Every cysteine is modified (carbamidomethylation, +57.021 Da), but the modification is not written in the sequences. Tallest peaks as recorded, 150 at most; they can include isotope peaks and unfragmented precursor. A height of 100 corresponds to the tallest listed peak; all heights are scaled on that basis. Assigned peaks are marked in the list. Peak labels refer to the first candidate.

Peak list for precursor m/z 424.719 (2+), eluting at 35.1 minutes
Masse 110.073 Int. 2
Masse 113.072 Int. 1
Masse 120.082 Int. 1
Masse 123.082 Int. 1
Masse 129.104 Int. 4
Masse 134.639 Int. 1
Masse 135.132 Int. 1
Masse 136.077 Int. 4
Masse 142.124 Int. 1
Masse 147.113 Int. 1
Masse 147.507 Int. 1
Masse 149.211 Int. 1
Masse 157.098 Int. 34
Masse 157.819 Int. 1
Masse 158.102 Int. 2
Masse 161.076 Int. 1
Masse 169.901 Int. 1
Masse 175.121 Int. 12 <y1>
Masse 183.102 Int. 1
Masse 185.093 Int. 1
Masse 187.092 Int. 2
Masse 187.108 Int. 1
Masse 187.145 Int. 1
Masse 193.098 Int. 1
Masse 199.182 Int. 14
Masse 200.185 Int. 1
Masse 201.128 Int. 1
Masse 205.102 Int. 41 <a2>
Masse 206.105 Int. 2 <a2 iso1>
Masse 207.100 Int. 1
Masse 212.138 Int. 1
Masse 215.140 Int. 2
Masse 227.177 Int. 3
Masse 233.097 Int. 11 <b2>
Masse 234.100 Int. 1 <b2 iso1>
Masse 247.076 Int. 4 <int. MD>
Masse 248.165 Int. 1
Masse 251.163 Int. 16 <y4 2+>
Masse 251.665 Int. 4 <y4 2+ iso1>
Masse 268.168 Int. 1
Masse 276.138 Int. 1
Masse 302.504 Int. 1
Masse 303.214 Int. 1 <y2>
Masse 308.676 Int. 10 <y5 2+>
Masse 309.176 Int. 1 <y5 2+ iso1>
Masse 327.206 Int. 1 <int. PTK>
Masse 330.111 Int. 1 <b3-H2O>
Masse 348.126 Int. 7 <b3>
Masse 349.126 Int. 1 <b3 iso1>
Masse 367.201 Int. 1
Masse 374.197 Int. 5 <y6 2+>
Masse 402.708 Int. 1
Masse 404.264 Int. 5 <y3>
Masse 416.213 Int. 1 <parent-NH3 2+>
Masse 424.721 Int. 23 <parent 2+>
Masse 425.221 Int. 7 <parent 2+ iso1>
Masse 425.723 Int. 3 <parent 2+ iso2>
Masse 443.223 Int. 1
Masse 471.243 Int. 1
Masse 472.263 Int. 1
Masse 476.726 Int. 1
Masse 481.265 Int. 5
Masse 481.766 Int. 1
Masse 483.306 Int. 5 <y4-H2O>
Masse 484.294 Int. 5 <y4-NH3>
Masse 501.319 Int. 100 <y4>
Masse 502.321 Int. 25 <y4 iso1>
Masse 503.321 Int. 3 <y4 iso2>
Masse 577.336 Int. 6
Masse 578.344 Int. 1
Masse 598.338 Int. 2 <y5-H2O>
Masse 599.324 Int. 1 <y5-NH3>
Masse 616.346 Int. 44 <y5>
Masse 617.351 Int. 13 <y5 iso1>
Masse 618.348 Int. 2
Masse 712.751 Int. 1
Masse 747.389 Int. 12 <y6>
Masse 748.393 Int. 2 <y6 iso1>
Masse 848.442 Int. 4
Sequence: TMDPTKR (prob. 99%)
Mods: none; Molecular formula: C34H61N11O12S; Intensity explained: 76%; Organism: Homo sapiens

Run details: Sample organism: Homo sapiens. These are HCD spectra.